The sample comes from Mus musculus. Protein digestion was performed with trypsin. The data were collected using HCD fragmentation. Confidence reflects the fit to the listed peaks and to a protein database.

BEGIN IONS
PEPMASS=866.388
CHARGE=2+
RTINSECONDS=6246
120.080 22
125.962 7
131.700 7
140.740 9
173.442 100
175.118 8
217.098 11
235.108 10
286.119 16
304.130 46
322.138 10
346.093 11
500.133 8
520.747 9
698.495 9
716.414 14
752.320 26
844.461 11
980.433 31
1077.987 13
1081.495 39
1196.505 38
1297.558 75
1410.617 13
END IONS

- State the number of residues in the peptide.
  Residue count: 15.

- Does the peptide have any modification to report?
  Yes (carbamidomethylation on C10).

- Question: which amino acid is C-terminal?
  The residue is arginine (R).

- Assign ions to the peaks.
  1297.558 y11; 304.130 b3-H2O; 1081.495 y9; 1196.505 y10; 980.433 y8; 752.320 y6; 120.080 F immonium; 1410.617 y12; 217.098 b2-H2O; 235.108 b2; 322.138 b3; 175.118 y1

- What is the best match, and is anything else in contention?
  FSSITDTDIC[Carbamidomethyl]NAMTR [99%]

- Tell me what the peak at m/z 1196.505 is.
  It is y10 at m/z 1196.505: the last 10 residues (DTDICNAMTR), charge 1+.